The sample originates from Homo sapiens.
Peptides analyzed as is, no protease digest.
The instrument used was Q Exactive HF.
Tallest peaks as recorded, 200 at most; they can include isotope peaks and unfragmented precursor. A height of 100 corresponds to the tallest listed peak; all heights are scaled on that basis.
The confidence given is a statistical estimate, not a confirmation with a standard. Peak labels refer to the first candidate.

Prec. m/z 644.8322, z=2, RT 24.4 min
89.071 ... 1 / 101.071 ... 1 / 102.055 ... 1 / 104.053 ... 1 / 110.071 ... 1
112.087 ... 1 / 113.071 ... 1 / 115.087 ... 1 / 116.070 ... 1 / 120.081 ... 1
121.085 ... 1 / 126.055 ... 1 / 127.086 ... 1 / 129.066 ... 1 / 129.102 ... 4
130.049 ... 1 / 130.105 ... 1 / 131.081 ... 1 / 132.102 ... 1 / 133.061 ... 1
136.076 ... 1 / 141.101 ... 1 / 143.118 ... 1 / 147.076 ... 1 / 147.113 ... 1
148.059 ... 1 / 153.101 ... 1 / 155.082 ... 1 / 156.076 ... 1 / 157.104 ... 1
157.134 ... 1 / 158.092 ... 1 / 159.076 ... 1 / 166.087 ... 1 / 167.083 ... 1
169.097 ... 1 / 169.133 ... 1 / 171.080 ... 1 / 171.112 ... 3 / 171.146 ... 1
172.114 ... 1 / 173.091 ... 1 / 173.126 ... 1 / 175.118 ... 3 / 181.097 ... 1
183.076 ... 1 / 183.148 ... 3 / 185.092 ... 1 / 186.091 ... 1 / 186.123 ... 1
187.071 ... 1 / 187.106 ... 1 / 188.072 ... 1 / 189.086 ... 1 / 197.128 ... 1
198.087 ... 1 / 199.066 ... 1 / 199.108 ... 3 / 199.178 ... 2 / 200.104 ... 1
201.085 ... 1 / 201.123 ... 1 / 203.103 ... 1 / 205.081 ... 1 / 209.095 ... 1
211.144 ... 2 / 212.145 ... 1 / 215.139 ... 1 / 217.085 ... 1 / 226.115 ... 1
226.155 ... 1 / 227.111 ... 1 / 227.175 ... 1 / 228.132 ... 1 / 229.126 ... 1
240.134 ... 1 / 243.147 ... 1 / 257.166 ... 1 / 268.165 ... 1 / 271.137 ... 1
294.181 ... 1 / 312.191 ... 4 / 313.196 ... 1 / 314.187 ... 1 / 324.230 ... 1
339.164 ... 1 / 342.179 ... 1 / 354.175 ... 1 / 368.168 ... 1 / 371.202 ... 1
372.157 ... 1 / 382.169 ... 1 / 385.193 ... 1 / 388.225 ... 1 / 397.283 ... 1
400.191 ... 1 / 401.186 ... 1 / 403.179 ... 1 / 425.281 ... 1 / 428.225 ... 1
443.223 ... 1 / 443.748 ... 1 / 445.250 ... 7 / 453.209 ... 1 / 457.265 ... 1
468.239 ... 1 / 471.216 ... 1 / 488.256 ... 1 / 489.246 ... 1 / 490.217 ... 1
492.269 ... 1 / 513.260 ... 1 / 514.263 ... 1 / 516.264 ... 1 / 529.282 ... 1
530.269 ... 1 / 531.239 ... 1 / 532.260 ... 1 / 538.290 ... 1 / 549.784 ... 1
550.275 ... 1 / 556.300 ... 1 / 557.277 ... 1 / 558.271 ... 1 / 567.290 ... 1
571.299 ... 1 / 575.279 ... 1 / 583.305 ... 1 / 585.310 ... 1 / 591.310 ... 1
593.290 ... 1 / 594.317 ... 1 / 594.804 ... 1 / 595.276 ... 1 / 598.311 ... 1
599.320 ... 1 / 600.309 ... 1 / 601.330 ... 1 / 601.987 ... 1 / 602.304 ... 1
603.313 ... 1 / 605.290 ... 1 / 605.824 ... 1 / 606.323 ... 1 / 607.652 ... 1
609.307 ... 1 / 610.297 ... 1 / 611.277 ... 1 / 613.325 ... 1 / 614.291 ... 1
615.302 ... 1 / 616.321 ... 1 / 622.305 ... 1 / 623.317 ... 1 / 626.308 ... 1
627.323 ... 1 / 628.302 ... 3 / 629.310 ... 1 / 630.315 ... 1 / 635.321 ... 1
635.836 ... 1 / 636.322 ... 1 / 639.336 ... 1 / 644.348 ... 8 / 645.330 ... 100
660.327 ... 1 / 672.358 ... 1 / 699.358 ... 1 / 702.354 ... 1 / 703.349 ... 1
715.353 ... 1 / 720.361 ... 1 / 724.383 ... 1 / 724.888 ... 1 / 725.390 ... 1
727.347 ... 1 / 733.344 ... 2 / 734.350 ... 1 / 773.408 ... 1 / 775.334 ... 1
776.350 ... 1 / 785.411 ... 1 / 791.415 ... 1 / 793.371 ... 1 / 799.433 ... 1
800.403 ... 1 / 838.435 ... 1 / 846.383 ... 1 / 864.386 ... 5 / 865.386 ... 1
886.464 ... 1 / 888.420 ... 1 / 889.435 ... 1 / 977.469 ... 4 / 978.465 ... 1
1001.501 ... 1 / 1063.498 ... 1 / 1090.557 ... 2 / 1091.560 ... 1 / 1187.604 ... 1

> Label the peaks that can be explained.
205.081 -> y2, 403.179 -> y4, 490.217 -> y5, 733.344 -> y7, 864.386 -> y8, 977.469 -> y9, 489.246 -> y9²⁺, 1090.557 -> y10, 1187.604 -> y11, 594.317 -> y11²⁺, 199.108 -> b2, 312.191 -> b3, 425.281 -> b4, 799.433 -> b7, 886.464 -> b8, 443.748 -> b8²⁺, 492.269 -> b9²⁺, 600.309 -> b11²⁺, 187.071 -> y2-H2O, 628.302 -> y6-H2O, 846.383 -> y8-H2O, 585.310 -> y11-H2O²⁺, 181.097 -> b2-H2O, 294.181 -> b3-H2O, 591.310 -> b11-H2O²⁺, 171.112 -> a2, 397.283 -> a4, 635.836 -> prec-H2O²⁺, 636.322 -> prec-NH3²⁺, 324.230 -> internal PII, 428.225 -> internal SRSP, 445.250 -> internal IIMS, 104.053 -> Imm-M, 112.087 -> Imm-R-NH3, 172.114 -> a2+i, 313.196 -> b3+i, 629.310 -> y6-H2O+i, 734.350 -> y7+i, 865.386 -> y8+i, 978.465 -> y9+i, 1091.560 -> y10+i

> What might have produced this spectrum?
TPIIMSRSPTDA (confidence 99%)

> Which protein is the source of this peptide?
Rap1 GTPase-activating protein 2 (RAP1GAP2, Q684P5), residues 693 to 704.